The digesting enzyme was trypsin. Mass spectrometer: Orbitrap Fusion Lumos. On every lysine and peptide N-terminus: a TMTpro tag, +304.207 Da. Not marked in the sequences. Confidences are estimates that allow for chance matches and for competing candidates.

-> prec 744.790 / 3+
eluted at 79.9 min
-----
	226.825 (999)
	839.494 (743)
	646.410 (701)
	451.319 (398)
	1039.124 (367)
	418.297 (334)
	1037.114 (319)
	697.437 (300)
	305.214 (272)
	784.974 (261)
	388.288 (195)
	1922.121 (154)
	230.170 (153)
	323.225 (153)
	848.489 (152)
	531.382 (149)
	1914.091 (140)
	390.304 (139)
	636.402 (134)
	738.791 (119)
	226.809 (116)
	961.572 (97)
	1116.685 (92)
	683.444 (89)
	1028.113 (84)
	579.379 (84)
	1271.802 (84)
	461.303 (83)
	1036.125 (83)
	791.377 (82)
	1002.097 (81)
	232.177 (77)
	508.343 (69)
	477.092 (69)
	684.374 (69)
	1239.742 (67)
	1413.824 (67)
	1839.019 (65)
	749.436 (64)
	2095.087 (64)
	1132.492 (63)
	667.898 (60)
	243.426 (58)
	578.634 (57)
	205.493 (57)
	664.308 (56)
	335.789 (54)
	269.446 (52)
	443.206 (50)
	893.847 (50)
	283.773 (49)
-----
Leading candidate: ILDW[Oxidation]IKPYQK
Match confidence: 90%
Molecular formula: C88[13C]21H173N17[15N]6O25 | Bonds covered: 8 of 9 | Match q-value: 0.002 | Observed mass: 2231.348 Da | Order not fixed by the main ion series: P7-Y8
Fragment assignments:
* 305.214 = intact tag
* 390.304 = a1
* 418.297 = b1
* 451.319 = y1
* 531.382 = b2
* 579.379 = y2
* 636.402 = y5^2
* 646.410 = b3
* 697.437 = b6^2
* 738.791 = prec-H2O^3
* 839.494 = y4
* 848.489 = b4
* 961.572 = b5
* 1116.685 = prec^2
* 1271.802 = y5